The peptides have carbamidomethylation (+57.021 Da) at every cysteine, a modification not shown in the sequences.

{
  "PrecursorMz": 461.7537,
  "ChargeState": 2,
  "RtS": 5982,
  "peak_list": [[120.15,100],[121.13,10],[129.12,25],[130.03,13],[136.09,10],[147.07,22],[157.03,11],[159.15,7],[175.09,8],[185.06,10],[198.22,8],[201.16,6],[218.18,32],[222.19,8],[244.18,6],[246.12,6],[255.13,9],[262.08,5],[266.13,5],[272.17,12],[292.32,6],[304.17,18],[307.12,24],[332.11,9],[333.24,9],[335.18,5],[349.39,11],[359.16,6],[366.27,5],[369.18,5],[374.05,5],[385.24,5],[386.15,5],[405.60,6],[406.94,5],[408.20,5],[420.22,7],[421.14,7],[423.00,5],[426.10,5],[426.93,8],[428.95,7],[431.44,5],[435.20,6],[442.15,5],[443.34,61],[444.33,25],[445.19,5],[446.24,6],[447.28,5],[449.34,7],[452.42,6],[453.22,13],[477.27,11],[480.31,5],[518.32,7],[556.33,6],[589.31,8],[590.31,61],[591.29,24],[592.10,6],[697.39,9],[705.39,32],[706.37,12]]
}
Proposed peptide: QYQGSLVK, probability 85% or SLYNLGGAK, probability 5%
Chemical formula: C41H67N11O13; Monoisotopic mass: 921.4920 Da; Mass error: +0.9 ppm; Bond coverage: 6 of 7; Measured neutral mass: 921.493 Da; Order not fixed by the main ion series: Q1-Y2
What each peak is for the leading candidate:
147.07: y_1
246.12: y_2
359.16: y_3
446.24: y_4
292.32: b_2
420.22: b_3
477.27: b_4
129.12: y_1-H2O
136.09: imm(Y)

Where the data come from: enzyme=trypsin. MS2 spectra: HCD, acquired on Orbitrap Fusion. MS2 resolution: low (0.5 m/z tolerance).